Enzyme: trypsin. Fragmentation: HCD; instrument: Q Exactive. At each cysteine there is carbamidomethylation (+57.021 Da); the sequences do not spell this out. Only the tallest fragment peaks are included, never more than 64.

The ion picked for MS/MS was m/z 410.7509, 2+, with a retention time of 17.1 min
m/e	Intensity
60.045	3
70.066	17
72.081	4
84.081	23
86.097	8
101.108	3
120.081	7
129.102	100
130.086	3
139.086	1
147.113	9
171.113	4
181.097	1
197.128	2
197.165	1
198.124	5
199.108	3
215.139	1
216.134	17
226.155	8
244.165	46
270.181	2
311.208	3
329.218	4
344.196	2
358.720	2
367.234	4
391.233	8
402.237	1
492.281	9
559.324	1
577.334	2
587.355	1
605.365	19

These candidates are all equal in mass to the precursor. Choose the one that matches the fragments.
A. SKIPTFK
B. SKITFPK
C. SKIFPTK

Answer: B
Series b and y, matched ions: 6 for A, 9 for B and 6 for C.

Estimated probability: 0.99
What each peak is: 60.045: a1 | 70.066: imm(P) | 84.081: imm(K-NH3) | 86.097: imm(L/I) | 101.108: imm(K) | 120.081: imm(F) | 129.102: y1-H2O | 130.086: y1-NH3 | 147.113: y1 | 197.128: IT-H2O internal | 198.124: b2-H2O | 199.108: b2-NH3 | 215.139: IT internal | 216.134: b2 | 226.155: y2-H2O | 244.165: y2 | 311.208: b3-H2O | 329.218: b3 | 358.720: y6-NH3^2 | 367.234: y6^2 | 391.233: y3 | 402.237: p-NH3^2 | 492.281: y4 | 559.324: b5-H2O | 577.334: b5 | 587.355: y5-H2O | 605.365: y5